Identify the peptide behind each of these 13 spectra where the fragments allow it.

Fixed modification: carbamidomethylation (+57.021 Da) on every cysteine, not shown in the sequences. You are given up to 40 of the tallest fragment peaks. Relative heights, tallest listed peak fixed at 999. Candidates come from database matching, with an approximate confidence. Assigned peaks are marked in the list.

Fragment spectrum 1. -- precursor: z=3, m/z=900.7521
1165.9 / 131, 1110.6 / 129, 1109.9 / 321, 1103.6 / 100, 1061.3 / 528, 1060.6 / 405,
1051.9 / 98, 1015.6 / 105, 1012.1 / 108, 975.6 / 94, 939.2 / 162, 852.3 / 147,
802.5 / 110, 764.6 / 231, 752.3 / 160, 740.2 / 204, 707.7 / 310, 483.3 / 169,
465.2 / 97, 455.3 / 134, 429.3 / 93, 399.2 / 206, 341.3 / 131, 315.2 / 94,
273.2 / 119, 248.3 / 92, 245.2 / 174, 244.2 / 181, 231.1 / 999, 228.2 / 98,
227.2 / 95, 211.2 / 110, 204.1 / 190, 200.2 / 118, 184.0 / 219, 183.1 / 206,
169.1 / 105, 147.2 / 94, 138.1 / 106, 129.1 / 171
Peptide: no peptide assigned

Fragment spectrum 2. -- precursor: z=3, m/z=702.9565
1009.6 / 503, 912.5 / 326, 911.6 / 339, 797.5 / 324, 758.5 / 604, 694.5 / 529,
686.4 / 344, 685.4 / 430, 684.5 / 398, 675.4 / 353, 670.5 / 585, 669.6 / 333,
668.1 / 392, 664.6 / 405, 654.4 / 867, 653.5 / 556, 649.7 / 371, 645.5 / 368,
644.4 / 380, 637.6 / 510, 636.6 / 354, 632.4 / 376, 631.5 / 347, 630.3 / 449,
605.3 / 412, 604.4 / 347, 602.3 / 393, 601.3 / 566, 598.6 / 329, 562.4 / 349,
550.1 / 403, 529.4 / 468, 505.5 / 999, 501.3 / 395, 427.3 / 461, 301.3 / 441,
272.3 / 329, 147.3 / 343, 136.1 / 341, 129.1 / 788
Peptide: unknown

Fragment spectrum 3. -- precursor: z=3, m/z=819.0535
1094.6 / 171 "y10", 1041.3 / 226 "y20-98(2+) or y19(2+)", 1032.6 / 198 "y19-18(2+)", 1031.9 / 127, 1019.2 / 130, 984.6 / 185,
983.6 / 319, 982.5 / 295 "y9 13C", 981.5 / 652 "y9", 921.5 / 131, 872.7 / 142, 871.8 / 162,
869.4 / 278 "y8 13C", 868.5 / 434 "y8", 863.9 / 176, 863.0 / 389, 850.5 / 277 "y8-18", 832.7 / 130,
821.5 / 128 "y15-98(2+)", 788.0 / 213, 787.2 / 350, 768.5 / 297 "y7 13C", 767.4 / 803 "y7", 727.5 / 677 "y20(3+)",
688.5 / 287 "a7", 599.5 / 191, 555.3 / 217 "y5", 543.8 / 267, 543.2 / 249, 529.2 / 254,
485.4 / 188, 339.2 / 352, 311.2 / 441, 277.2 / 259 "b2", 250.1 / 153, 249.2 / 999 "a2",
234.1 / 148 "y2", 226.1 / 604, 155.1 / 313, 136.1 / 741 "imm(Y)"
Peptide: YLPGAITS(+79.97)PDEHILTPDSSFSK
Confidence: good
Mass error: +1.3 ppm | From protein: Microtubule-associated protein 1A (MAP1A, P78559) | Protein's organism: Homo sapiens

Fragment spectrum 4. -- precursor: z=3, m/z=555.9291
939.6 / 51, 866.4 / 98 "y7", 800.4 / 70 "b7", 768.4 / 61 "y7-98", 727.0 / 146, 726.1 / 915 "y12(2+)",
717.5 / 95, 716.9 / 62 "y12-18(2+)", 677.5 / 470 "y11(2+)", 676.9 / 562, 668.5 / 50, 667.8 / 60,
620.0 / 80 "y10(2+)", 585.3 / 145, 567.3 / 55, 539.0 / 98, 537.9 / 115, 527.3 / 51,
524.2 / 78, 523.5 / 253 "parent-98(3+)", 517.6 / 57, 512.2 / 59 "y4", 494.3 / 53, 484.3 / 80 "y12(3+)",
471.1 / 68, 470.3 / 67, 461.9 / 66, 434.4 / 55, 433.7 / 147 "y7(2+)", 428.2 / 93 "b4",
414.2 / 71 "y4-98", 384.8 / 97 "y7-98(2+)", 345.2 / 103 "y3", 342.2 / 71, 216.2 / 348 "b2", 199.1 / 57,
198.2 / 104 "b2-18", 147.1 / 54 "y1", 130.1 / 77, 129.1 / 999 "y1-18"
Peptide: SKPDEKDPEKS(+79.97)PTK
Confidence: good
Mass error: -0.2 ppm | From protein: Probable E3 ubiquitin-protein ligase HECTD4 (HECTD4, Q9Y4D8) | Protein's organism: Homo sapiens

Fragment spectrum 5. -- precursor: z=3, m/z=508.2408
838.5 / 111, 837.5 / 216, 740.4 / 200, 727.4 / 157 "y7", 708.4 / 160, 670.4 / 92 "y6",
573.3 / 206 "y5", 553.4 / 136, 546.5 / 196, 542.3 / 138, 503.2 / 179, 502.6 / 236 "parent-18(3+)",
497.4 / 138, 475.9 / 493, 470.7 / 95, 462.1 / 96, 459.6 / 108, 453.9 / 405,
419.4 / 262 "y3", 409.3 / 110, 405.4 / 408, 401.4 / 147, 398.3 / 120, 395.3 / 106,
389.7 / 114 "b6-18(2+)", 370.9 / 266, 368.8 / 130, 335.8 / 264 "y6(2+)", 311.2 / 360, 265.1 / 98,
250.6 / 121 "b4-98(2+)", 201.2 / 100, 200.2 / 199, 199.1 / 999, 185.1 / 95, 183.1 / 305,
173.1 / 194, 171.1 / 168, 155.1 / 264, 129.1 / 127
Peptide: HRHS(+79.97)PTGPPGFPR
Confidence: good
Mass error: +1.0 ppm | From protein: RNA-binding protein 10 (RBM10, P98175) | Protein's organism: Homo sapiens

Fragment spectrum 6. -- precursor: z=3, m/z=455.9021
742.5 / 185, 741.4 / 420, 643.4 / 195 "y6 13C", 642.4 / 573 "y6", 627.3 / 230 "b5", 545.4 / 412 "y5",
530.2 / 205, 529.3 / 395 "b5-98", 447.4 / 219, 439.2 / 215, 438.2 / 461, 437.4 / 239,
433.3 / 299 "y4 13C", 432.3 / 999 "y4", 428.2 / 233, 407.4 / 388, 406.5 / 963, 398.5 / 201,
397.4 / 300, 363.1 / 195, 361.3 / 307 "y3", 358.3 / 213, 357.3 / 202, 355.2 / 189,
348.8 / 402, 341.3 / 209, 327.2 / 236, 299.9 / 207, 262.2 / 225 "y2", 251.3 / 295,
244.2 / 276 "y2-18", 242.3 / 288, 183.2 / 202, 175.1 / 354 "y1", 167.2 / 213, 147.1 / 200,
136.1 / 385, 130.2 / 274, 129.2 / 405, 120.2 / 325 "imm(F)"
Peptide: KFSS(+79.97)PPPLAVSR
Confidence: good
Not ruled out: KFS(+79.97)SPPPLAVSR, speculative
The site of the modification is ambiguous.
Mass error: -0.6 ppm | From protein: Ras-specific guanine nucleotide-releasing factor 2 (RASGRF2, O14827) | Protein's organism: Homo sapiens

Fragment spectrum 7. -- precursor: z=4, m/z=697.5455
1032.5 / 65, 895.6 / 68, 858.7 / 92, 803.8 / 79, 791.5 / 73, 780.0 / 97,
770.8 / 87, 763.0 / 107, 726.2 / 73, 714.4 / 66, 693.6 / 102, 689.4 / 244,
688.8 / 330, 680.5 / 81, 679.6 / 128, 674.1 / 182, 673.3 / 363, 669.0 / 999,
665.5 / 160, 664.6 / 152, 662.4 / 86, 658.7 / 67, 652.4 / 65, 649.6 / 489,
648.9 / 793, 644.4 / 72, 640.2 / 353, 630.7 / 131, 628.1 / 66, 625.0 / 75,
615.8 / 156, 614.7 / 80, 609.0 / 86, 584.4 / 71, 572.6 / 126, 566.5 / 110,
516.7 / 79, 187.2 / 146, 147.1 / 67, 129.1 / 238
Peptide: no confident match

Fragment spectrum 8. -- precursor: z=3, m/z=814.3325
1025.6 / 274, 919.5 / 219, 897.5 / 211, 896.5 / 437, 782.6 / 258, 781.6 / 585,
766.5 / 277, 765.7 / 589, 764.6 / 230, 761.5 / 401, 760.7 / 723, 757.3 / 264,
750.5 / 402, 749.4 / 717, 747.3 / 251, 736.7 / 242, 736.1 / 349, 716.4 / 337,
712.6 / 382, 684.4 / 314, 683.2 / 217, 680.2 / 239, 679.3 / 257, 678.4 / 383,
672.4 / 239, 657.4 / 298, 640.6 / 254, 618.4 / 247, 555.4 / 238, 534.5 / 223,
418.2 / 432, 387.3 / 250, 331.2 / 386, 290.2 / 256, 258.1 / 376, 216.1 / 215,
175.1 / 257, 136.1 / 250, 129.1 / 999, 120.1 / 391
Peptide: unknown

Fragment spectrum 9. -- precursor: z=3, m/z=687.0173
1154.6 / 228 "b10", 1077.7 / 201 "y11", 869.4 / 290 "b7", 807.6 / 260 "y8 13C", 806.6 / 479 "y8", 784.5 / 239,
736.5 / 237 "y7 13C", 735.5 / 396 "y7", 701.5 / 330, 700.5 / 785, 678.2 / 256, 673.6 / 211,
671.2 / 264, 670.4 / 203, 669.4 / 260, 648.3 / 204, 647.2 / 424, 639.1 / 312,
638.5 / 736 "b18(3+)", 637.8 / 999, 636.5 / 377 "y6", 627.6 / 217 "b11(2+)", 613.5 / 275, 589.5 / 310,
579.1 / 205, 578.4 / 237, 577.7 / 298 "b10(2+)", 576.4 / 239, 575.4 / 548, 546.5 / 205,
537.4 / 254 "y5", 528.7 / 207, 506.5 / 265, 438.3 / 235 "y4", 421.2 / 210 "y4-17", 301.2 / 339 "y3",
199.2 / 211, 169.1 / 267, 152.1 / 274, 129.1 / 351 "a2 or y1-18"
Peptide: GVDRT(+79.97)PYLGDVAVVVHPGK
Confidence: firm
Mass error: +0.1 ppm | From protein: Dihydropyrimidinase-related protein 5 (DPYSL5, Q9BPU6) | Protein's organism: Homo sapiens

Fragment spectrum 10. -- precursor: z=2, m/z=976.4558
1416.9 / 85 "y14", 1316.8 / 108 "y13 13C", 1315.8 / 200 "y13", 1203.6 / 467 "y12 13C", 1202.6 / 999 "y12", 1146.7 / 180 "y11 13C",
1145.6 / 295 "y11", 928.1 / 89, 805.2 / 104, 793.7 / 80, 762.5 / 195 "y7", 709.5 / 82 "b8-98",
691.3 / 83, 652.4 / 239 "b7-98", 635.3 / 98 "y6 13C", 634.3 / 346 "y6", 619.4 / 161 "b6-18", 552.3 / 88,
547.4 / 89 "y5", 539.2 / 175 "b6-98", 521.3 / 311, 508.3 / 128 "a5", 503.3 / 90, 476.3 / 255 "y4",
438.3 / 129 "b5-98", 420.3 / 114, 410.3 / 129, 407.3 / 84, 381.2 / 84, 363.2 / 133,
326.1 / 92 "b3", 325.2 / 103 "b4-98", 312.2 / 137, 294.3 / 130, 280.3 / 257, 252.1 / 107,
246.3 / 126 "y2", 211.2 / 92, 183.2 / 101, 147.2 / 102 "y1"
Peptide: TGS(+79.97)PLTIGPGNDQSATEVK
Confidence: good
Not ruled out: T(+79.97)GSPLTIGPGNDQSATEVK, speculative
The site of the modification is ambiguous.
Mass error: +1.8 ppm | From protein: SH3-containing GRB2-like protein 3-interacting protein 1 (SGIP1, Q9BQI5) | Protein's organism: Homo sapiens

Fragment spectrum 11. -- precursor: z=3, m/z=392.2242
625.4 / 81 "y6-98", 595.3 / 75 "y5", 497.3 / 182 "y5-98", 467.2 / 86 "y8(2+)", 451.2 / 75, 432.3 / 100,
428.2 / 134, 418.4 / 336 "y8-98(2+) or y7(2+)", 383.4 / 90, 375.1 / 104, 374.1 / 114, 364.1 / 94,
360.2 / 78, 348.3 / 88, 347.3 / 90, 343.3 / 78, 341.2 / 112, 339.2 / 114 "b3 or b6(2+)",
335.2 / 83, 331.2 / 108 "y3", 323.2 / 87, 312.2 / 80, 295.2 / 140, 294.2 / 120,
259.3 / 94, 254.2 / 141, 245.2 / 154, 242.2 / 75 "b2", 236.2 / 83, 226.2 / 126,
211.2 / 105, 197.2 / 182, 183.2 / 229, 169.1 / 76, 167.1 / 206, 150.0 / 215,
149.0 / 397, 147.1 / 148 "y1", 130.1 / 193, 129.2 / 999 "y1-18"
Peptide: KIPLKPS(+79.97)PSK
Confidence: good
Mass error: -1.3 ppm

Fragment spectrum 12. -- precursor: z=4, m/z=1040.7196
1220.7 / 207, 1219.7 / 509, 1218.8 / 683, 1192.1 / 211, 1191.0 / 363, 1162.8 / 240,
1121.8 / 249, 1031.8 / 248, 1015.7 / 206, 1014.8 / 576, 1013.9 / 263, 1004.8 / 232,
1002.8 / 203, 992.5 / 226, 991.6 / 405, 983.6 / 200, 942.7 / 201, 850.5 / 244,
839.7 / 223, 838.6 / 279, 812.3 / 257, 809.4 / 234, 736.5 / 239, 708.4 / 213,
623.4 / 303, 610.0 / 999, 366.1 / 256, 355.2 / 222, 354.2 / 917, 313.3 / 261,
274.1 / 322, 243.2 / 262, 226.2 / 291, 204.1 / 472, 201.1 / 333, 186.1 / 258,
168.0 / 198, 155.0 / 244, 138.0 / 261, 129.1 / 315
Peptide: not identified

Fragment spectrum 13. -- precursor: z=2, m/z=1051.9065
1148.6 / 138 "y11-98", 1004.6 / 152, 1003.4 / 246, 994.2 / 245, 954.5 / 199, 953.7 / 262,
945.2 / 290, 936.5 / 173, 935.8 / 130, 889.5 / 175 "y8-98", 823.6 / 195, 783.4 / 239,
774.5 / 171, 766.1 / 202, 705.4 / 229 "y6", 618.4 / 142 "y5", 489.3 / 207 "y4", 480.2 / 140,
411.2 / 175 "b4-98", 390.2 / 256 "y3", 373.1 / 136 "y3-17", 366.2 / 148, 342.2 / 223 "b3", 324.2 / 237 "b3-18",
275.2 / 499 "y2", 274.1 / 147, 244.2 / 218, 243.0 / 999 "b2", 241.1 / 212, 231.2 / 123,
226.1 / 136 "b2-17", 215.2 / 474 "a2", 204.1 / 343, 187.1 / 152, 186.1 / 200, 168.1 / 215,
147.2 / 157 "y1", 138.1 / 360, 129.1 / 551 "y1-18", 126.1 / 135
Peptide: ELVS(+79.97)SSSSGSDS(+79.97)DSEVDKK
Confidence: speculative
Not ruled out: ELVSSS(+79.97)SSGSDS(+79.97)DSEVDKK, speculative; ELVSS(+79.97)SSSGSDS(+79.97)DSEVDKK, speculative; ELVSSSSS(+79.97)GSDS(+79.97)DSEVDKK, speculative
The site of the modification is ambiguous.

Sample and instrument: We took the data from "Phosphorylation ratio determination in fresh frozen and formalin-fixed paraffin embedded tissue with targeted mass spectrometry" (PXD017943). The biological source of the sample is Homo sapiens. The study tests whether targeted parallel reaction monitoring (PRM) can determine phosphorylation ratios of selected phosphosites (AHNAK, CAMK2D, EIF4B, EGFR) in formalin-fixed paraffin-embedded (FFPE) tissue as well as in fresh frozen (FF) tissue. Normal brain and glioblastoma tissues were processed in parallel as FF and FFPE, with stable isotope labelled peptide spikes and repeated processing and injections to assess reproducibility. Instrument of acquisition: Orbitrap Fusion Lumos. Fragments were measured at unit resolution, so match them within 0.5 m/z.